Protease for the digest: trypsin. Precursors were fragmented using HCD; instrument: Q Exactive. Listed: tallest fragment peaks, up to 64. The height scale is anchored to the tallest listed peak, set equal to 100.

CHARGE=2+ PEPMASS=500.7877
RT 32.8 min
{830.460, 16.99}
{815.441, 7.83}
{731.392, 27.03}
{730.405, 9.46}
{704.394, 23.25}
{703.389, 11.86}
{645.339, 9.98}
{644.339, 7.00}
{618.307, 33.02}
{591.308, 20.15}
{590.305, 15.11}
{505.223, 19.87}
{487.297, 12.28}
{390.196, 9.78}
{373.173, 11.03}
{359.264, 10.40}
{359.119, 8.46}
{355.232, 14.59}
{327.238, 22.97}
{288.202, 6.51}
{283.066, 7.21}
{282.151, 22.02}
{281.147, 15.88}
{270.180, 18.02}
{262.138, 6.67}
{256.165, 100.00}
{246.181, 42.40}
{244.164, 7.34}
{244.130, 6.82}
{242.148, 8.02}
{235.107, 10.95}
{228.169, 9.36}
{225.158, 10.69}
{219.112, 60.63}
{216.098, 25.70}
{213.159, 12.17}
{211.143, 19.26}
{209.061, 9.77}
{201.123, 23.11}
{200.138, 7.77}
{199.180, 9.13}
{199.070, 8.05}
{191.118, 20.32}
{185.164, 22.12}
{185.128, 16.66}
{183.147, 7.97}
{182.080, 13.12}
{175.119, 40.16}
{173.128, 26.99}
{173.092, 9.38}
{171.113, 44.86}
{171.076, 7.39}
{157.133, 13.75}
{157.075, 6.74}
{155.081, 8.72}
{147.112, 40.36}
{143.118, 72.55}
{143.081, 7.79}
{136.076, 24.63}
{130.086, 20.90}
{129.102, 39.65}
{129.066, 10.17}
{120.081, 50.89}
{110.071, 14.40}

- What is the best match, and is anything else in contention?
  GIVLIDQDK
Estimated probability: 0.99
Alternatives: -

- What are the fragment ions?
  147.112 [y1], 262.138 [y2], 390.196 [y3], 505.223 [y4], 618.307 [y5], 731.392 [y6], 830.460 [y7], 171.113 [b2], 270.180 [b3], 129.102 [y1-H2O], 130.086 [y1-NH3], 244.130 [y2-H2O], 373.173 [y3-NH3], 143.118 [a2], 359.119 [int. DQD]

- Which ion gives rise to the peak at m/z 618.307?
  The peak at m/z 618.307 belongs to y5, i.e. the last 5 residues (IDQDK), charge 1+.